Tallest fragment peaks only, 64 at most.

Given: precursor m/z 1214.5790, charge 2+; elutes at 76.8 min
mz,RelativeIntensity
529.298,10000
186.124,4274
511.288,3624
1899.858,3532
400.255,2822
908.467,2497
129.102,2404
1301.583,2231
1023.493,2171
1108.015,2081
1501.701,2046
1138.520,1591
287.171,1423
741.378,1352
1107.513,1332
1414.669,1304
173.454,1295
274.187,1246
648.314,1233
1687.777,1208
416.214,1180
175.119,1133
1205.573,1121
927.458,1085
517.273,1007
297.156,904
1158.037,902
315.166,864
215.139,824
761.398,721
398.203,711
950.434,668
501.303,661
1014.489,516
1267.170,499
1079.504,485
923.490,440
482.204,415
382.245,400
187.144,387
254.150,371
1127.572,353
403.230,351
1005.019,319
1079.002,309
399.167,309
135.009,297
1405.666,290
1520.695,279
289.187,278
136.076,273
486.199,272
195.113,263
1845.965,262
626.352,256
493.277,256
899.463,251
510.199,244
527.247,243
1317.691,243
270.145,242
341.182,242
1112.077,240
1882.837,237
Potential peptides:
1. ITGKEPDWSLYDDFLMNEVR - confident, 99%
Modified residues: none; Error: +0.7 ppm; Cleavages seen: 19 of 19; Taxon: Sulfurospirillum multivorans; Residues whose order the peaks leave open: none
Peak annotations: imm. Y = 136.076 | y1 = 175.119 | int. GK = 186.124 | a2 = 187.144 | b2 = 215.139 | b3-H2O = 254.150 | y2 = 274.187 | int. TGK = 287.171 | int. GKE-H2O = 297.156 | int. GKE = 315.166 | b4-H2O = 382.245 | int. PDW = 399.167 | b4 = 400.255 | y3 = 403.230 | int. TGKE = 416.214 | int. PDWS = 486.199 | a5 = 501.303 | b5-H2O = 511.288 | y4 = 517.273 | b5 = 529.298 | b6 = 626.352 | y5 = 648.314 | b7 = 741.378 | y6 = 761.398 | a8 = 899.463 | y7 = 908.467 | b8 = 927.458 | y15^2 = 950.434 | b9 = 1014.489 | y8 = 1023.493 | y17^2 = 1079.002 | y17^2 13C = 1079.504 | y18^2 = 1107.513 | y18^2 13C = 1108.015 | b10 = 1127.572 | y9 = 1138.520 | y19^2 = 1158.037 | parent-H2O^2 = 1205.573 | y10 = 1301.583 | b12 = 1405.666 | y11 = 1414.669 | y12 = 1501.701 | b13 = 1520.695 | y13 = 1687.777 | y15-NH3 = 1882.837 | y15 = 1899.858

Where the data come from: Species listed for the study: Sulfurospirillum multivorans and Sulfurospirillum cavolei NBRC 109482. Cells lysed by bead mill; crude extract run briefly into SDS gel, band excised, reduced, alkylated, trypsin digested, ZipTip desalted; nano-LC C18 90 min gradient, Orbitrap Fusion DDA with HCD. Sample conditions: material: cells; extract: crude extract, short SDS gel cleanup. Cleaved with trypsin. Recorded with HCD fragmentation (instrument: Orbitrap Fusion).